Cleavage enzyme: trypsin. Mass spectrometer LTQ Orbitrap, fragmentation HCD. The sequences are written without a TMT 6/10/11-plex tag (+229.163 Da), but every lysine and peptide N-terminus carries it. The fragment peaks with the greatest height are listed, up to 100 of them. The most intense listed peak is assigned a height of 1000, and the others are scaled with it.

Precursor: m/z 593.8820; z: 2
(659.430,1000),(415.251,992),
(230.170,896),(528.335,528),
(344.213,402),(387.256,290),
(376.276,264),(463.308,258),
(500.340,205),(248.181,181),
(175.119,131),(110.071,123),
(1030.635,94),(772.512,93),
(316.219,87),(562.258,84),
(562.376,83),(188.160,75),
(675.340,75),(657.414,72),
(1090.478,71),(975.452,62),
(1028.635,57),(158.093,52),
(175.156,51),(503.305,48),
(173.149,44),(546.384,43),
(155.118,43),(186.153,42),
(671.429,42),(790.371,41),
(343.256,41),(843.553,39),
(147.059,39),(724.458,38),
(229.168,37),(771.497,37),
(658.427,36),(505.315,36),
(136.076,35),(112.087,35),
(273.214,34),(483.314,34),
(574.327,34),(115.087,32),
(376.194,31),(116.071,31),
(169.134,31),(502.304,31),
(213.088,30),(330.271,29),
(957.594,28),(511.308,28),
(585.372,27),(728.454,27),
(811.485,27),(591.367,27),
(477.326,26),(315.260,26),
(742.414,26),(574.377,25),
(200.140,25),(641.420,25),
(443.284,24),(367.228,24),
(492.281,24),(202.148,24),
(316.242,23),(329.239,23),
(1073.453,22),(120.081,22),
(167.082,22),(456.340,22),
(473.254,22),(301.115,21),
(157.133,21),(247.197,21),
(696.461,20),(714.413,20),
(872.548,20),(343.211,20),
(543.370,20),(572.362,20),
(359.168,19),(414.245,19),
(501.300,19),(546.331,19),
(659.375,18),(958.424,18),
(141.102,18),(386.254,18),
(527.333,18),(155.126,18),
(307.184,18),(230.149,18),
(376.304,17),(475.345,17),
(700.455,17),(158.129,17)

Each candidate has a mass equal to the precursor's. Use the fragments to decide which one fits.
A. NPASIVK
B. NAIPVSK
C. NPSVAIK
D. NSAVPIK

Chosen: B (NAIPVSK). A count of matched b and y ions gives 5 for A, 11 for B, 4 for C and 4 for D.

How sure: 0.99
Interpreted peaks:
y4	659.430
b2	415.251
intact tag	230.170
b3	528.335
b1	344.213
a2	387.256
y1	376.276
y2	463.308
a3	500.340
y5	772.512
a1	316.219
y3	562.376
y6	843.553
b5	724.458
b3-NH3	511.308
prec-NH3 2+	585.372
b6	811.485
y4-H2O	641.420
a5	696.461